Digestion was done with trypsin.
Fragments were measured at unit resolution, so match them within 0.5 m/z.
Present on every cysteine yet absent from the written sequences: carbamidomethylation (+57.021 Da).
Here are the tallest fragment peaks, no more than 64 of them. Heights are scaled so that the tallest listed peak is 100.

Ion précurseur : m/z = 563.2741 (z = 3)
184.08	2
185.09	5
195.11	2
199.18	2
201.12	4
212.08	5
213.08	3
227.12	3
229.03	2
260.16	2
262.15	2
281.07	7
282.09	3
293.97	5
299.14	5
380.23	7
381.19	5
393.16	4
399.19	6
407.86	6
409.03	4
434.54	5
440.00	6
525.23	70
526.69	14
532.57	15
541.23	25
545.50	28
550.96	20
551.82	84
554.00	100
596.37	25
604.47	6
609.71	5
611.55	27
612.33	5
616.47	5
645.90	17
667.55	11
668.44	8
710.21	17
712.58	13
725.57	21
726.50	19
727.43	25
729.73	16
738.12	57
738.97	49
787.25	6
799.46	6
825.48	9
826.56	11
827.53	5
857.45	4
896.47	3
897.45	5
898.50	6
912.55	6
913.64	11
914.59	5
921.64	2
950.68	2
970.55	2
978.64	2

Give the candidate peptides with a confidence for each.
#1 NPGEVCPAK(+8)WEEGAK(+8)	0.99

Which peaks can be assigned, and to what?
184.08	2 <a2>
185.09	5 <unassigned>
195.11	2 <b2-NH3>
199.18	2 <unassigned>
201.12	4 <unassigned>
212.08	5 <b2>
213.08	3 <unassigned>
227.12	3 <unassigned>
229.03	2 <unassigned>
260.16	2 <unassigned>
262.15	2 <unassigned>
281.07	7 <unassigned>
282.09	3 <unassigned>
293.97	5 <unassigned>
299.14	5 <unassigned>
380.23	7 <b4-H2O>
381.19	5 <unassigned>
393.16	4 <unassigned>
399.19	6 <unassigned>
407.86	6 <unassigned>
409.03	4 <unassigned>
434.54	5 <unassigned>
440.00	6 <unassigned>
525.23	70 <y14³⁺>
526.69	14 <unassigned>
532.57	15 <unassigned>
541.23	25 <y5>
545.50	28 <unassigned>
550.96	20 <unassigned>
551.82	84 <unassigned>
554.00	100 <unassigned>
596.37	25 <y10²⁺>
604.47	6 <unassigned>
609.71	5 <unassigned>
611.55	27 <unassigned>
612.33	5 <unassigned>
616.47	5 <unassigned>
645.90	17 <y11²⁺>
667.55	11 <unassigned>
668.44	8 <unassigned>
710.21	17 <y12²⁺ or y6-NH3>
712.58	13 <unassigned>
725.57	21 <unassigned>
726.50	19 <unassigned>
727.43	25 <y6>
729.73	16 <unassigned>
738.12	57 <unassigned>
738.97	49 <unassigned>
787.25	6 <unassigned>
799.46	6 <unassigned>
825.48	9 <b8>
826.56	11 <unassigned>
827.53	5 <unassigned>
857.45	4 <unassigned>
896.47	3 <unassigned>
897.45	5 <unassigned>
898.50	6 <unassigned>
912.55	6 <unassigned>
913.64	11 <unassigned>
914.59	5 <unassigned>
921.64	2 <unassigned>
950.68	2 <unassigned>
970.55	2 <unassigned>
978.64	2 <unassigned>

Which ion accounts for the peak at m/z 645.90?
The ion y11²⁺ gives the peak at m/z 645.90; it corresponds to the last 11 residues (VCPAKWEEGAK), charge 2+.